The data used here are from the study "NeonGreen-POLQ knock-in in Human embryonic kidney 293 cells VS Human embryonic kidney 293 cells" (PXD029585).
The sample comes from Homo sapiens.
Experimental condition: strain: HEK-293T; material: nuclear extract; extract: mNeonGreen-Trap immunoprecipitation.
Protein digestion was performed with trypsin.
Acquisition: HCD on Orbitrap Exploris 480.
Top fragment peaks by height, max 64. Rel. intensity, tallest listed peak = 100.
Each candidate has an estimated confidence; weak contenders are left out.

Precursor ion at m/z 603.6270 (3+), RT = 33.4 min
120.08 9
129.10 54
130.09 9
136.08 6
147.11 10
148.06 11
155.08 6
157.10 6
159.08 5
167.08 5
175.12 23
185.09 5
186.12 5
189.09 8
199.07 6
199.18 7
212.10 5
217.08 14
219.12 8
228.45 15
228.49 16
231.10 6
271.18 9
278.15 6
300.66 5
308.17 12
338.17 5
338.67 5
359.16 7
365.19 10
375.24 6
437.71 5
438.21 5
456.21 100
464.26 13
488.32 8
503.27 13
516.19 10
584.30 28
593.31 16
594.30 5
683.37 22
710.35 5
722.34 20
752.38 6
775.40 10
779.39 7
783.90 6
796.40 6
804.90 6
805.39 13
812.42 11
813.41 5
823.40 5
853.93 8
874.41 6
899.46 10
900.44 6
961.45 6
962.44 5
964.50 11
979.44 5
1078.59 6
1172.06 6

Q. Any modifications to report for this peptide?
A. No reportable modification.

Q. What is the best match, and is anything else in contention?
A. AVHGVEETSSEVKPPNE (almost certain, 99%)

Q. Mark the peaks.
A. 148.06 = y1 +E, 359.16 = y3 +PN, 456.21 = y4 +P, 584.30 = y5 +K, 683.37 = y6 +V, 812.42 = y7 +E, 308.17 = b3 +AVH, 365.19 = b4 +G, 464.26 = b5 +V, 593.31 = b6 +E, 722.34 = b7 +E, 823.40 = b8 +T, 438.21 = y4-H2O, 805.39 = b8-H2O, 979.44 = b10-H2O, 129.10 = internal-GV-CO, 157.10 = internal-GV, 189.09 = internal-TS, 199.07 = internal-SE-H2O, 212.10 = internal-PN, 217.08 = internal-SE, 231.10 = internal-ET

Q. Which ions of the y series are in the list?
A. y1, y3, y4, y5, y6 and y7.

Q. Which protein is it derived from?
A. UPF0461 protein C5orf24 (C5orf24, Q7Z6I8), residues 172 to 188.

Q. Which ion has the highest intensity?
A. The ion y4 accounts for m/z 456.21: the last 4 residues (PPNE), charge 1+.